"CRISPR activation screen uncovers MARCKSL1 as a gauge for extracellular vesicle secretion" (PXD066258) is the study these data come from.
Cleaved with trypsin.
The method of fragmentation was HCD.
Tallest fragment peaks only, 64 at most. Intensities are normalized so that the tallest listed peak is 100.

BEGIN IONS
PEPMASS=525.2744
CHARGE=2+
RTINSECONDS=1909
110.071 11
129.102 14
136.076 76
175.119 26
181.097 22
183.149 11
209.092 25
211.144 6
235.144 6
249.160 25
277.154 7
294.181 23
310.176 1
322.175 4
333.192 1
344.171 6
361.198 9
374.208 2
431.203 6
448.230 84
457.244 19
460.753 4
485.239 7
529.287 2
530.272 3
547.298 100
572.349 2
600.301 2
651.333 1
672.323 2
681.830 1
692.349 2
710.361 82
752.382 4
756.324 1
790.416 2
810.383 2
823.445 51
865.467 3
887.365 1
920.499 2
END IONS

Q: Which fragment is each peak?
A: 175.119 -> y1, 361.198 -> y2, 448.230 -> y3, 547.298 -> y4, 710.361 -> y5, 823.445 -> y6, 920.499 -> y7, 460.753 -> y7^2+, 344.171 -> y2-NH3, 431.203 -> y3-NH3, 529.287 -> y4-H2O, 530.272 -> y4-NH3, 692.349 -> y5-H2O, 209.092 -> b2-H2O, 322.175 -> b3-H2O, 485.239 -> b4-H2O, 183.149 -> int. PL-CO, 211.144 -> int. PL, 249.160 -> int. LY-CO, 277.154 -> int. LY, 374.208 -> int. PLY, 136.076 -> Y immonium

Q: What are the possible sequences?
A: EPLYVSWR
Assignment confidence: 0.99

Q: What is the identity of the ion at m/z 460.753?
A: The signal at m/z 460.753 corresponds to y7^2+, namely the last 7 residues (PLYVSWR), charge 2+.

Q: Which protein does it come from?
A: DENN domain-containing protein 4C (DENND4C, Q5VZ89), residues 1783 to 1790.

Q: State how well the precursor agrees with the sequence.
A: The theoretical m/z is 525.2744, which gives an error of +0.1 ppm.